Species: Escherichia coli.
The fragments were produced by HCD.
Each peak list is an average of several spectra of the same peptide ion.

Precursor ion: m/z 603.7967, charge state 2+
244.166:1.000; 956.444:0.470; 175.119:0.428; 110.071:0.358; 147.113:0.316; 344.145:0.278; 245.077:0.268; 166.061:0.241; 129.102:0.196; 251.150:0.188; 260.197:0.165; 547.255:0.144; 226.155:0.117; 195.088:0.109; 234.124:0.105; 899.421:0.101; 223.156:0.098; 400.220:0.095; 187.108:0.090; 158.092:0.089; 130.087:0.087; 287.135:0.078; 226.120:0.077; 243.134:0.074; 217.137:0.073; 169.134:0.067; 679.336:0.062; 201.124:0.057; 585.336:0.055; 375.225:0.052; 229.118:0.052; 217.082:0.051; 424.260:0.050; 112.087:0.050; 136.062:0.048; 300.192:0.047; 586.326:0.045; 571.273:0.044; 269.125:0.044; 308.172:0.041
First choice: IHGGYTSATSGR (90%)
Elemental formula: C50H79N17O18; Calculated monoisotopic mass: 1205.5789 Da; Intensity explained: 34%; Bonds covered: 5 of 11; Source protein: Betaine aldehyde dehydrogenase (betB, P17445); Location: 11-22; Residues whose order the peaks leave open: G4-Y5, T6-G11
Fragment matches: y(10) 956.444; y(1) 175.119; H immonium 110.071; b(2) 251.150; y(11)(2+) 547.255; y(9) 899.421; a(2) 223.156; y(1)-NH3 158.092; y(7) 679.336; R-NH3 immonium 112.087; b(3) 308.172